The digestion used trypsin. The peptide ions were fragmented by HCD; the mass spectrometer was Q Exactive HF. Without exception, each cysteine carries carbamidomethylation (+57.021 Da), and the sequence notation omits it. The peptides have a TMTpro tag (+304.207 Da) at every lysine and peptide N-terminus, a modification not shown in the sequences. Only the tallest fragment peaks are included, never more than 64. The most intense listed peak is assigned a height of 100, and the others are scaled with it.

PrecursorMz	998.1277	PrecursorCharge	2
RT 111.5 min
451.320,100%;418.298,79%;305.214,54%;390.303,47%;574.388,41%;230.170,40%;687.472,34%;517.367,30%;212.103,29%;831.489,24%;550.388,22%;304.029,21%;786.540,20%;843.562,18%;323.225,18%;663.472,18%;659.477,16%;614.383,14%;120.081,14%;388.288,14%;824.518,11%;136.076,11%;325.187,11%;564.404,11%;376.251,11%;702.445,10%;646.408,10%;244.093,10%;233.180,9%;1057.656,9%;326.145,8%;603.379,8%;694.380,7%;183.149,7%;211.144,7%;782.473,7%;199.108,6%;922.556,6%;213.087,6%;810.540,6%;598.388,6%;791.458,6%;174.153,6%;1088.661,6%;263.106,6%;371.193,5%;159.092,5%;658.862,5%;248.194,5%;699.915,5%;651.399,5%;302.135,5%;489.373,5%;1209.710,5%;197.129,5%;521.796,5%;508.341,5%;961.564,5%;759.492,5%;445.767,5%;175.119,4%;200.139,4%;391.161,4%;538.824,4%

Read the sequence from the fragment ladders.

Converting the precursor at m/z 998.1277 (2+) to neutral mass gives 1994.241 Da.

y series | from C-terminus | start H2O + H+ (19.018):
y1 451.320: +432.302 = K(+304.21)
y2 550.388: +99.068 = V
y3 663.472: +113.084 = L/I
y4 810.540: +147.068 = F
y 1209.710: +399.170 = unidentified residues
Gap between the last y ion and the whole peptide (MH+): 785.54 = unidentified residues

b ladder from the N-terminus, baseline proton = 1.007:
b1 418.298: +417.291 = L/I with the terminal +304.21
b2 517.367: +99.069 = V
b3 574.388: +57.021 = G
b4 687.472: +113.084 = L/I
b5 786.540: +99.068 = V
b6 843.562: +57.022 = G
b8 1057.656: +214.094 = a gap consistent with D + V

Given the precursor mass, the b ion at 1057.656 and the y ion at 810.540 break bonds that are 128.06 apart: Q

Result: LVGLVG(214.094 Da)QFLVK, incomplete where a mass is shown. Any L could be I.

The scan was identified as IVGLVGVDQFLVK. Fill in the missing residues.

214.094 Da is VD, whose residues add up to 214.095.
Its calculated mass is 1994.243 Da, and the precursor gives 1994.241.

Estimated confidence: 99%
Labelled peaks: 451.320 (y1 +K), 550.388 (y2 +V), 663.472 (y3 +L), 810.540 (y4 +F), 1209.710 (y8), 418.298 (b1 +I), 517.367 (b2 +V), 574.388 (b3 +G), 687.472 (b4 +L), 786.540 (b5 +V), 843.562 (b6 +G), 1057.656 (b8 +VD), 390.303 (a1), 489.373 (a2), 659.477 (a4), 244.093 (int DQ), 371.193 (int VGVD), 391.161 (int DQF), 120.081 (F immonium), 305.214 (intact tag)